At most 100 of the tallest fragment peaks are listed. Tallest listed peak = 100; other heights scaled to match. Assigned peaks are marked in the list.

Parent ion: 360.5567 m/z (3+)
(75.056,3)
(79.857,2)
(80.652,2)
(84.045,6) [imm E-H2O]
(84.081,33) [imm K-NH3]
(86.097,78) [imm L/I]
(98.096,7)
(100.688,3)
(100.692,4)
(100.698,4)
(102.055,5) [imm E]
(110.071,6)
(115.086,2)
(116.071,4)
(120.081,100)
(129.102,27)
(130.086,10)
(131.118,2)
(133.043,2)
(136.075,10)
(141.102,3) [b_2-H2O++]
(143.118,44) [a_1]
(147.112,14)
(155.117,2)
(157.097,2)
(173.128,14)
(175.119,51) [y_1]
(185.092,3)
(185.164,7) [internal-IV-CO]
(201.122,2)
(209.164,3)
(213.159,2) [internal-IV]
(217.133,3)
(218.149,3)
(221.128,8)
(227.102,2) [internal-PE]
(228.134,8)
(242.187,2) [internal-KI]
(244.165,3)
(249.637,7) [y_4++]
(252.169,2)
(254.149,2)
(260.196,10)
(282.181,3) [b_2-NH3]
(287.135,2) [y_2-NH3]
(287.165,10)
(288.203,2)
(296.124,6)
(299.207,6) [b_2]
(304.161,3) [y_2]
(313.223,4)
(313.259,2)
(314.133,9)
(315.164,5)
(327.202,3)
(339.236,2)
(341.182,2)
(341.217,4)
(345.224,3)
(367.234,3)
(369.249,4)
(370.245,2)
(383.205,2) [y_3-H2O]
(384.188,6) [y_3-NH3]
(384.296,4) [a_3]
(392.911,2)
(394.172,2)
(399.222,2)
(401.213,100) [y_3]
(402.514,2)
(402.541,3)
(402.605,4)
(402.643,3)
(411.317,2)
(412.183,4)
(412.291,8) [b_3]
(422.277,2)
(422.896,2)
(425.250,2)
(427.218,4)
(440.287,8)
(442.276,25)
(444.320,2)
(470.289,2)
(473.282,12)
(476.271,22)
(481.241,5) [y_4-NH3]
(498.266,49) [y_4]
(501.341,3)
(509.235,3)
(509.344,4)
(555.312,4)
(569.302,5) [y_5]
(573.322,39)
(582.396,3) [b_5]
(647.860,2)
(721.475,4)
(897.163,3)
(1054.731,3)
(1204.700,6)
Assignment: (+57.02)-IKIVAPPER
Match confidence: likely, 75%
Close rivals: -

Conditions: Species: Schistosoma mansoni. Dissected worm fragments were sonicated, denatured with RapiGest, reduced, alkylated and trypsin-digested; 700 ng of peptides per run were separated over a 90 min gradient on a Q Exactive HF in positive mode with Top16 DDA. Sample conditions: material: esophageal fragment of adult worm; time: adult, 45 days after mouse infection. The digestion used trypsin. Note that the instrument was Q Exactive HF.